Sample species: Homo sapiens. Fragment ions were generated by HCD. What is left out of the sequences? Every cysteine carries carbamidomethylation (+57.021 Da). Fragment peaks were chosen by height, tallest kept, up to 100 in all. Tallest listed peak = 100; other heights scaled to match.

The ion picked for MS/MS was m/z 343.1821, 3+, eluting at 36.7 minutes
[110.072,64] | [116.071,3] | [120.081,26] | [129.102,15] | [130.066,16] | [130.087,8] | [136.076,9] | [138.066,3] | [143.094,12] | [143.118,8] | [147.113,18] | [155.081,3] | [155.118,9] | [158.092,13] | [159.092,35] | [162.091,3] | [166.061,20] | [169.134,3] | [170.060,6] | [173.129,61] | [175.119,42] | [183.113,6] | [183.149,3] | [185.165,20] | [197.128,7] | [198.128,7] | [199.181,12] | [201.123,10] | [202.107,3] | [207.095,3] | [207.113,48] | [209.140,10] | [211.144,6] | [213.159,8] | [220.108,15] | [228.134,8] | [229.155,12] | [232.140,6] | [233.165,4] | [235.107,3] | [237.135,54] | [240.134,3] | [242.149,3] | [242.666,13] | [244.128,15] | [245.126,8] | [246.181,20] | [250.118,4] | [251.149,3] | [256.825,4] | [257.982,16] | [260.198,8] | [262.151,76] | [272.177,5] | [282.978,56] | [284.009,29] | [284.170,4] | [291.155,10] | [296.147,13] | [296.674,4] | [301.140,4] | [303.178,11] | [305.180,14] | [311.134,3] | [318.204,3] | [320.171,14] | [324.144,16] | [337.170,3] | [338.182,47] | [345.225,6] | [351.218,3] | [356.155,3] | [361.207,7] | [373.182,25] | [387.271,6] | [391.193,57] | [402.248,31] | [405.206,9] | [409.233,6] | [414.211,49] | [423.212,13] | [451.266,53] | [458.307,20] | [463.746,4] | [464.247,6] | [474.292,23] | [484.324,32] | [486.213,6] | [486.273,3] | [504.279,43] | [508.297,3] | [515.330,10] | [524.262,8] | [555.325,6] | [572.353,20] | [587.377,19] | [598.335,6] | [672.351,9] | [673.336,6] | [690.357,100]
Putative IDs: {"TVHWLESR": 0.99}
Mods: none | Calculated monoisotopic mass: 1026.5247 Da | Precursor mass error: -0.2 ppm | Intensity explained: 49% | Cleavages seen: 7 of 7 | Source protein: Pre-mRNA-processing-splicing factor 8 (PRPF8, Q6P2Q9) | Position in protein: 813-820
Ions assigned:
mz,ion
110.072,imm. H
158.092,y1-NH3+
159.092,imm. W
173.129,a2+
175.119,y1+
183.113,b2-H2O+
201.123,b2+
209.140,int VH-CO
237.135,int VH
244.128,y4-NH3++
245.126,y2-NH3+
262.151,y2+
320.171,b3-H2O+
324.144,int HW
337.170,y5-NH3++
338.182,b3+
373.182,y3-H2O+
391.193,y3+
405.206,y6-H2O++
414.211,y6++
423.212,int VHW
463.746,y7++
504.279,y4+
524.262,b4+
672.351,y5-H2O+
673.336,y5-NH3+
690.357,y5+